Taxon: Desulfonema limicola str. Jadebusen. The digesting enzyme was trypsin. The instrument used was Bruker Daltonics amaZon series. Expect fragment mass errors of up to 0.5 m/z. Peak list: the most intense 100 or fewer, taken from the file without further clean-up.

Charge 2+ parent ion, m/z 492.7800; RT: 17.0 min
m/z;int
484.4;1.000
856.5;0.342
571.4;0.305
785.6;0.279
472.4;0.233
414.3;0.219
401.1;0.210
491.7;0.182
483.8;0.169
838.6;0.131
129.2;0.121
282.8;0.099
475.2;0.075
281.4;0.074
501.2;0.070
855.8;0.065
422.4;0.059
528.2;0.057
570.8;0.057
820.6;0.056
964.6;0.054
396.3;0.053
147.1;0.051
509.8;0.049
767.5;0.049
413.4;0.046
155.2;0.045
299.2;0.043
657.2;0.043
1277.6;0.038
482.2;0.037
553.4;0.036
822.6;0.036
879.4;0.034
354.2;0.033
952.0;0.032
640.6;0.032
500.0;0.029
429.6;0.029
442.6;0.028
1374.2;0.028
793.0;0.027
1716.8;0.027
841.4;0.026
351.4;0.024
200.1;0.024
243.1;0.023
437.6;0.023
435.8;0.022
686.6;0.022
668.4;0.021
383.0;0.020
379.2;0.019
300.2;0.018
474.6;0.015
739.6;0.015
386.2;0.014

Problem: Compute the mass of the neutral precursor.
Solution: M = (m/z − 1.00728) × 2 = 983.545 Da.

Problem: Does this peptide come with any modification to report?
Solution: Modifications to report: none.

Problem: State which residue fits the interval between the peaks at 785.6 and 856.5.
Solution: The peaks are 70.9 apart, matching alanine (A) with residue mass 71.0.

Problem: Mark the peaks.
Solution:
m/z 129.2: y1-18
m/z 147.1: y1
m/z 281.4: b3-18
m/z 282.8: b6-18(2+)
m/z 299.2: b3
m/z 396.3: b4-18
m/z 414.3: b4
m/z 483.8: precursor-18(2+)
m/z 553.4: y6-18
m/z 571.4: y6
m/z 668.4: y7-18
m/z 686.6: y7
m/z 785.6: y8
m/z 820.6: b9-18
m/z 838.6: b9
m/z 856.5: y9

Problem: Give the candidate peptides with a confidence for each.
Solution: KAVDAPGQAK [99%]

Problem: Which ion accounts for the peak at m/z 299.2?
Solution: The peak at m/z 299.2 is assigned to b3, which represents the first 3 residues (KAV), charge 1+.

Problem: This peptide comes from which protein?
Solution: nitrate reductase (cytochrome) (dnl_05780, A0A975GEL5), residues 312 to 321.

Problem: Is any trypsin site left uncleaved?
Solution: 1 skipped, after K1.

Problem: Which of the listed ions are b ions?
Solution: b3, b4 and b9.